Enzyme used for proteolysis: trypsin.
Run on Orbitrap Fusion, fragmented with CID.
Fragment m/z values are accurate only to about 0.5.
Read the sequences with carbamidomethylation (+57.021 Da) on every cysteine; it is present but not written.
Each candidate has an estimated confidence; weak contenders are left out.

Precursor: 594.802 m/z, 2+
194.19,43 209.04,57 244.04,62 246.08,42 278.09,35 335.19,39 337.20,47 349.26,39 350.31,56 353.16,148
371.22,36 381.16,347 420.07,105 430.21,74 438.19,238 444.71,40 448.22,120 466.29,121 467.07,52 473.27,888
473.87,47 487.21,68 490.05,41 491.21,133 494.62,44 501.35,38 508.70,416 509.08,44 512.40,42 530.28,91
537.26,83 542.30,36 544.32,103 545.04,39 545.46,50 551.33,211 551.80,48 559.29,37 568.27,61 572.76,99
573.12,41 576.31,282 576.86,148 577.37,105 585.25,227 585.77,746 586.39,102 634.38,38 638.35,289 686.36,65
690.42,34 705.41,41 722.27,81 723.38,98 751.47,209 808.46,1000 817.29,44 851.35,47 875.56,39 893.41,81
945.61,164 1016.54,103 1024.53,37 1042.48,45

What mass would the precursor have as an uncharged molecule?
A neutral mass of 1187.589 Da follows from (m/z − 1.00728) × 2.

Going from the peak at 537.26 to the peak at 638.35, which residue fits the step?
The gap is 101.09, which matches threonine (T), residue mass 101.05.

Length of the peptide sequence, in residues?
Number of residues: 12.

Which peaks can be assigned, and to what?
  278.09 y2
  466.29 y4
  537.26 y5
  638.35 y6
  751.47 y7
  808.46 y8
  945.61 y9
  473.27 y9^2+
  1016.54 y10
  508.70 y10^2+
  544.32 y11^2+
  244.04 b3
  381.16 b4
  438.19 b5
  551.33 b6
  723.38 b8
  1042.48 b11
  448.22 y4-H2O
  634.38 b7-H2O
  705.41 b8-H2O
  893.41 b10-H2O
  1024.53 b11-H2O
  353.16 a4
  585.77 p-H2O^2+

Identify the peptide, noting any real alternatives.
TAAHGITASTMK [confident, 99%]